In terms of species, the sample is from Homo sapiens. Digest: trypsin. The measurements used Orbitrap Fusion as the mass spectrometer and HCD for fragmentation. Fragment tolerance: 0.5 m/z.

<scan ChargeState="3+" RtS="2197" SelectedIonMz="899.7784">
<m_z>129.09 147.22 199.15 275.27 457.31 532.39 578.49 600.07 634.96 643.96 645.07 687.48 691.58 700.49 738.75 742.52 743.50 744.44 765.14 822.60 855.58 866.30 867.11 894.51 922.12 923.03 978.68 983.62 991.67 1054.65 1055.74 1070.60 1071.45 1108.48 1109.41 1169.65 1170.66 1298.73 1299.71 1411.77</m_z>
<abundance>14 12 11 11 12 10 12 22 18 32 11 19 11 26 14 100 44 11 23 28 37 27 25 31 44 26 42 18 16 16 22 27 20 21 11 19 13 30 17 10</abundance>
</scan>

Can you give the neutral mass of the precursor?
The value is 2696.313 Da, the product of (m/z − 1.00728) and 3.

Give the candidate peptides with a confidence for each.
{"TPEEMKHSQSMIEDAQLPLEQKK": 0.99}

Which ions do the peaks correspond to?
y_1-H2O	129.09
y_1	147.22
b_2	199.15
y_2	275.27
b_4	457.31
y_4	532.39
b_10++	578.49
b_11-H2O++	634.96
b_11++	643.96
b_12-H2O++	691.58
b_12++	700.49
y_6	742.52
y_6 isotope	743.50
b_13++	765.14
b_14++	822.60
y_7	855.58
y_22+++	866.30
b_16++	922.12
b_17++	978.68
y_8	983.62
y_17++	991.67
y_9	1054.65
y_18++	1055.74
y_10	1169.65
y_10 isotope	1170.66
y_11	1298.73
y_11 isotope	1299.71
y_12	1411.77